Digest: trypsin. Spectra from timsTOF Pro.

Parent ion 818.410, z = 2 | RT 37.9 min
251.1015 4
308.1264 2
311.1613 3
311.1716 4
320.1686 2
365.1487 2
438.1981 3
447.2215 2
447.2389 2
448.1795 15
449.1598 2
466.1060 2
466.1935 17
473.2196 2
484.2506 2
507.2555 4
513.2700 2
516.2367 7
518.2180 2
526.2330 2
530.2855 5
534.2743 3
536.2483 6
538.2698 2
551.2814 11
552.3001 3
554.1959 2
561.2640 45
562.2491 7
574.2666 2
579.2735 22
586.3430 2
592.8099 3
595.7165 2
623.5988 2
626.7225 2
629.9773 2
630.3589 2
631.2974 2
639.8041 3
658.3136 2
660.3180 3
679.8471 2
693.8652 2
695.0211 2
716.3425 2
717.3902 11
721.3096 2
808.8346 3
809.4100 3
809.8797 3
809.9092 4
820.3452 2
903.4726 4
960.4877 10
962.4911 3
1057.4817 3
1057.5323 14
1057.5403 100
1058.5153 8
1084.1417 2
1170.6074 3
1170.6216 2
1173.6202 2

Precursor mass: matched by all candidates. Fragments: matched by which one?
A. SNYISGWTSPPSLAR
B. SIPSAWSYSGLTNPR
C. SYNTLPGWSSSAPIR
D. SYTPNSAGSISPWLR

C, SYNTLPGWSSSAPIR. Matched b and y ions stand at 1 for A, 0 for B, 10 for C and 2 for D.

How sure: 99%
Interpreted peaks:
251.1015 → b2
365.1487 → b3
438.1981 → a4
448.1795 → b4-18
449.1598 → b4-17
466.1935 → b4
551.2814 → a5
561.2640 → b5-18
562.2491 → b5-17
579.2735 → b5
630.3589 → y6
658.3136 → b6-18
717.3902 → y7
809.4100 → parent-18^2
809.9092 → parent-17^2
903.4726 → y8
960.4877 → y9
1057.5403 → y10
1170.6216 → y11